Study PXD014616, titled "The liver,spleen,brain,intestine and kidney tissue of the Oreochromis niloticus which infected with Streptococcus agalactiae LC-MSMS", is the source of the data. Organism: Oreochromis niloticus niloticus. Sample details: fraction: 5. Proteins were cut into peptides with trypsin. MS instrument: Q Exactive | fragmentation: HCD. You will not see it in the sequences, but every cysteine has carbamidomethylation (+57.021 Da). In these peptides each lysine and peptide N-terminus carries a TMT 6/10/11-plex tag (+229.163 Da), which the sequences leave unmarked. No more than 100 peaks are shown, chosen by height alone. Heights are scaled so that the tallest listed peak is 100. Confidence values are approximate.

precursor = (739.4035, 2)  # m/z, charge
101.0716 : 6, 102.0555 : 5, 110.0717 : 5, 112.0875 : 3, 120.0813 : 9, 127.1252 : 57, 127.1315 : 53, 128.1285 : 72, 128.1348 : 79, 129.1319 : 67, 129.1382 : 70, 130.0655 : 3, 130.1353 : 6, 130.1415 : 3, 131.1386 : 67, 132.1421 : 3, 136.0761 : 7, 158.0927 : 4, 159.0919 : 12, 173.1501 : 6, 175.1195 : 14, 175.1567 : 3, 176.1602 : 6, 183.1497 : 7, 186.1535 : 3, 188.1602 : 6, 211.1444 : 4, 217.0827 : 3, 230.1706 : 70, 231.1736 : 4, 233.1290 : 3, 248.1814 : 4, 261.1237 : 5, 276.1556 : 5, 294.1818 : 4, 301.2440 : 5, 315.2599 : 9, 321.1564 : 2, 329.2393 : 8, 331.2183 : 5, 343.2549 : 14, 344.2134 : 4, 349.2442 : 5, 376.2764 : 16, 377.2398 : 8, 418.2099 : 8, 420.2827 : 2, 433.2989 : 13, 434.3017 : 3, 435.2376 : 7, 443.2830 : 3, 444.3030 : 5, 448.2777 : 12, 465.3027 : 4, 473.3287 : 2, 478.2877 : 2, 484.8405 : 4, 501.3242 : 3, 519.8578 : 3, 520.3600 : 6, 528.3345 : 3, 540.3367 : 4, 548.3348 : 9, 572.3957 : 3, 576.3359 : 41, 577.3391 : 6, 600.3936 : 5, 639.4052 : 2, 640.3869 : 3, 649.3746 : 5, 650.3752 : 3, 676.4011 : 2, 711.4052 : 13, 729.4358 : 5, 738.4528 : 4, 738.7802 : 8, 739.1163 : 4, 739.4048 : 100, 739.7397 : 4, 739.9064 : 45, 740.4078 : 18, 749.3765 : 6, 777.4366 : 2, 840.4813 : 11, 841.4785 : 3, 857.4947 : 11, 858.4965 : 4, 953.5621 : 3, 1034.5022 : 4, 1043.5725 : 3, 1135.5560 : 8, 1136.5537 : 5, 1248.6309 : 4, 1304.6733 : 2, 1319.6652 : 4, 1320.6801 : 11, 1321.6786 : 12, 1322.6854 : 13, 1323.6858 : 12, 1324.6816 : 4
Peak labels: 175.1195 -> y1, 435.2376 -> y3, 749.3765 -> y5, 1034.5022 -> y8, 1135.5560 -> y9, 343.2549 -> b1, 444.3030 -> b2, 501.3242 -> b3, 600.3936 -> b4, 729.4358 -> b5, 857.4947 -> b6, 1043.5725 -> b7, 158.0927 -> y1-17, 321.1564 -> y2-17, 418.2099 -> y3-17, 315.2599 -> a1, 473.3287 -> a3, 572.3957 -> a4, 739.4048 -> precursor^2+, 101.0716 -> Q immonium, 102.0555 -> E immonium, 112.0875 -> R-17 immonium, 136.0761 -> Y immonium, 159.0919 -> W immonium, 230.1706 -> cleaved tag, 127.1252 -> reporter, 127.1315 -> reporter, 128.1285 -> reporter, 128.1348 -> reporter, 129.1319 -> reporter, 129.1382 -> reporter, 130.1353 -> reporter, 130.1415 -> reporter, 131.1386 -> reporter, 132.1421 -> reporter iso1, 231.1736 -> cleaved tag iso1, 739.9064 -> precursor^2+ iso1, 740.4078 -> precursor^2+ iso2, 858.4965 -> b6 iso1, 1136.5537 -> y9 iso1
Plausible peptides:
1. LTGVEQWPYR (99%)
Precursor error: -0.2 ppm
Backbone bonds with an ion: 8 of 9
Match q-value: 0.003
Precursor neutral mass: 1476.792 Da
Specificity: one end was not made by the enzyme
Stretches of unproven order: P8-Y9